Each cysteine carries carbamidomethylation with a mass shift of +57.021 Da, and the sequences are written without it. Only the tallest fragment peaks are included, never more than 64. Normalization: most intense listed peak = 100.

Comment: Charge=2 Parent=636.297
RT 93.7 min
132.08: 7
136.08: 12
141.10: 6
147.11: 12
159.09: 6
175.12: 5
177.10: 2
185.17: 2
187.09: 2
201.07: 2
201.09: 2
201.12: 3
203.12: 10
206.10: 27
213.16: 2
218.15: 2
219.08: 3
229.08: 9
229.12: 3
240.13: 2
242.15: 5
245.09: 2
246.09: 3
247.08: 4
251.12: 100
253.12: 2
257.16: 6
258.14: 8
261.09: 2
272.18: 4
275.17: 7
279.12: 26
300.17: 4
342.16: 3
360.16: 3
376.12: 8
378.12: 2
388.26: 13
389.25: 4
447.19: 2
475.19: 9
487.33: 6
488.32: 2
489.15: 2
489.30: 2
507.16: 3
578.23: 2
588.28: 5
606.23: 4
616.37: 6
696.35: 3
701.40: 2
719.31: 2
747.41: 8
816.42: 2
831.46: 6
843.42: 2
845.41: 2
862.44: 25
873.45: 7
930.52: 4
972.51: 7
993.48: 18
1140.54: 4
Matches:
1. MFMN(+0.98)MEVLQK, probability 99%
Peak labels: y1 at 147.11, int. VL-CO at 185.17, int. EV-CO at 201.12, int. VL at 213.16, int. MN(+0.98)-CO at 219.08, int. EV at 229.12, int. LQ at 242.15, int. MN(+0.98) at 247.08, a2 at 251.12, y2-H2O at 257.16, y2-NH3 at 258.14, int. ME at 261.09, y2 at 275.17, b2 at 279.12, y5-NH3 2+ at 300.17, int. MEV at 360.16, int. N(+0.98)ME at 376.12, int. MN(+0.98)M at 378.12, y3 at 388.26, int. N(+0.98)MEV at 475.19, y4 at 487.33, int. MN(+0.98)ME at 507.16, y5 at 616.37, y6 at 747.41, y7-NH3 at 845.41, y7 at 862.44, y8 at 993.48, y9 at 1140.54

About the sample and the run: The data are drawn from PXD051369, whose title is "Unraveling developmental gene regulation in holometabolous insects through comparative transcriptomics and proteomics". The sample material stems from Bombyx mori. The sample: material: whole animal; time: pupa, day 3 post-pupation; stage: pupa. enzyme=trypsin. Acquisition: HCD on Orbitrap Exploris 480.